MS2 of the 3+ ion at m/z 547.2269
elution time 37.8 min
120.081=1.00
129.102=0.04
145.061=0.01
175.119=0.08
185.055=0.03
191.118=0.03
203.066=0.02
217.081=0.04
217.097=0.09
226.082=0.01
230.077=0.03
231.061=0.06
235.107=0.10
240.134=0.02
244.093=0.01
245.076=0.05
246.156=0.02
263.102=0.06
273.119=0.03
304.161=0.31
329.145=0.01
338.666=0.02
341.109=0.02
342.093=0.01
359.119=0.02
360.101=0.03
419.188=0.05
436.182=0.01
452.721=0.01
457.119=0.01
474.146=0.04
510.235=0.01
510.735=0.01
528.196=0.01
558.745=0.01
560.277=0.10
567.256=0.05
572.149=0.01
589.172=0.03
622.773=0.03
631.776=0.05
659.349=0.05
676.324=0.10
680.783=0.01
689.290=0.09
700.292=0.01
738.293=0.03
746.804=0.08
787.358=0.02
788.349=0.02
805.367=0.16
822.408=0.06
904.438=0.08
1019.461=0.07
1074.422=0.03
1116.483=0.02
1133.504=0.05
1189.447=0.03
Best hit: FDDENDVEKEDER 99%
Molecular formula: C66H98N18O31 | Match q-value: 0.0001 | Protein: AIG1-type G domain-containing protein (AXG93_3296s1110, A0A176WM66) | Stretches of unproven order: K9-E10
Assigned peaks: imm. F (120.081), y2 (304.161), y6 (805.367), y5 (676.324), a2 (235.107), y11(2+) (689.290), y1 (175.119), y12(2+) (746.804), y7 (904.438), y8 (1019.461), b2 (263.102), int(DD) (231.061), y9 (1133.504), int(DE) (245.076), y9(2+) (567.256), y3 (419.188), y10(2+) (631.776), int(DDEN) (474.146), int(DE-CO) (217.081), int(DDE) (360.101), y10-H2O(2+) (622.773), y12-NH3(2+) (738.293), int(ND) (230.077), int(DEN) (359.119), y6-H2O (787.358), y9-NH3 (1116.483), int(DEN-H2O) (341.109), y5(2+) (338.666), int(DD-CO) (203.066), int(DDE-H2O) (342.093), int(EN-H2O) (226.082), int(NDV) (329.145), y8(2+) iso1 (510.735), y11-NH3(2+) (680.783), y8(2+) (510.235), y7(2+) (452.721), y9-NH3(2+) (558.745), int(EN) (244.093)

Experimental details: The biological source of the sample is Marchantia polymorpha. Protein cleavage by trypsin. Instrument used: Orbitrap Exploris 480. Fragmentation used: HCD.